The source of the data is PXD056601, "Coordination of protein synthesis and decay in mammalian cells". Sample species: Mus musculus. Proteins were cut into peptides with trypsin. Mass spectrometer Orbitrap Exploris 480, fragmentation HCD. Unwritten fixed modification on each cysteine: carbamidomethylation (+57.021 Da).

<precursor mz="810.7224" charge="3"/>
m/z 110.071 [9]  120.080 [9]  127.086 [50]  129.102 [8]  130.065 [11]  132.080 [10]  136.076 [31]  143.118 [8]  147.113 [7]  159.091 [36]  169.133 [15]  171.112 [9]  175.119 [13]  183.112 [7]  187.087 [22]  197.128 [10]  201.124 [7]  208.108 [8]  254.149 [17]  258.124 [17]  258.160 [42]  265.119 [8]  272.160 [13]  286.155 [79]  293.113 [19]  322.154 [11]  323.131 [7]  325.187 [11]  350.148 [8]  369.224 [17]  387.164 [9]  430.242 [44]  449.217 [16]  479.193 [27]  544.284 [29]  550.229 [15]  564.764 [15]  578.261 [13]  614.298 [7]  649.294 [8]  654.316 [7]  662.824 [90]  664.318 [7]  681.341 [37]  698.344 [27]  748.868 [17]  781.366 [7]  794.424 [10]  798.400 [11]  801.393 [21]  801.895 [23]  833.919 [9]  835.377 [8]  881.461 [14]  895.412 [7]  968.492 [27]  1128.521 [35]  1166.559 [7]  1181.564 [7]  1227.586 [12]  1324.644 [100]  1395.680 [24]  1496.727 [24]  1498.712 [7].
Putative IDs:
- VWYEWAVTAPVCSSIHNPTGR	99%
Mass error: -5.5 ppm | Bond coverage: 17 of 20 | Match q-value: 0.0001 | Taxon: Mus musculus | Order not fixed by the main ion series: V1-W2, P18-G20
Fragment ions: 110.07 is imm. H; 136.08 is imm. Y; 143.12 is internal AV-CO; 159.09 is imm. W; 169.13 is internal PV-CO; 171.11 is internal AV; 175.12 is y1+; 183.11 is internal VT-H2O; 197.13 is internal PV; 201.12 is internal VT; 254.15 is internal AVT-H2O; 258.12 is internal WA; 258.16 is a2+; 265.12 is internal YE-CO; 272.16 is internal AVT; 286.16 is b2+; 293.11 is internal YE; 322.15 is internal WY-CO; 350.15 is internal WY; 387.16 is internal EWA; 430.24 is y4+; 449.22 is b3+; 479.19 is internal WYE; 544.28 is y5+; 550.23 is internal YEWA; 564.76 is y10++; 578.26 is b4+; 614.30 is y11++; 654.32 is y12-NH3++; 662.82 is y12++; 664.32 is y6-NH3+; 681.34 is y6+; 698.34 is y13++; 748.87 is y14++; 794.42 is y7+; 798.40 is y15++; 833.92 is y16++; 835.38 is b6+; 881.46 is y8+; 968.49 is y9+; 1128.52 is y10+; 1227.59 is y11+; 1324.64 is y12+; 1395.68 is y13+; 1496.73 is y14+